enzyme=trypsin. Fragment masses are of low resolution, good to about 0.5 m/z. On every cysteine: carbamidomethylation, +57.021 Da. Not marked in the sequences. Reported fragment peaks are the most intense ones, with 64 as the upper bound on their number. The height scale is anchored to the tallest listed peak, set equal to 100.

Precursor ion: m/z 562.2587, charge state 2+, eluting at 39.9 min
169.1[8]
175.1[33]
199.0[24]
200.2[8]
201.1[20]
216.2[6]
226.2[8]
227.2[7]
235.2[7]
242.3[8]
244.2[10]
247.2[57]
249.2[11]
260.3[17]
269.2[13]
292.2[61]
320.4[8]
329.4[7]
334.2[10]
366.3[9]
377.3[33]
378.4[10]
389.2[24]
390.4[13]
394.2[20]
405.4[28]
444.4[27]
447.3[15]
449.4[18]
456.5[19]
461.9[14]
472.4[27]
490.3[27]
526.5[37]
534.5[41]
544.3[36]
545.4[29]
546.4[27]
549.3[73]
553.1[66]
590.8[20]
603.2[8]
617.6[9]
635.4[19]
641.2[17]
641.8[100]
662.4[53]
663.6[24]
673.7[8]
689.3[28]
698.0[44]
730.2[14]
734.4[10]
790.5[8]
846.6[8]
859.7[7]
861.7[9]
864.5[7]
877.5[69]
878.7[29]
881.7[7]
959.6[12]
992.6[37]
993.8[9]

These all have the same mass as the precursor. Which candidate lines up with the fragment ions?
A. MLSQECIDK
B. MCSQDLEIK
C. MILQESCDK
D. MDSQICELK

Answer: D
Matched b and y ions stand at 1 for A, 6 for B, 1 for C and 11 for D.

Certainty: 0.99
Fragment annotation: y2-18 = 242.3, b2 = 247.2, y2 = 260.3, b3 = 334.2, y3 = 389.2, y4 = 549.3, precursor-18(2+) = 553.1, y5 = 662.4, y5 M+1 = 663.6, y6 = 790.5, b7 = 864.5, y7 = 877.5, y7 M+1 = 878.7, y8 = 992.6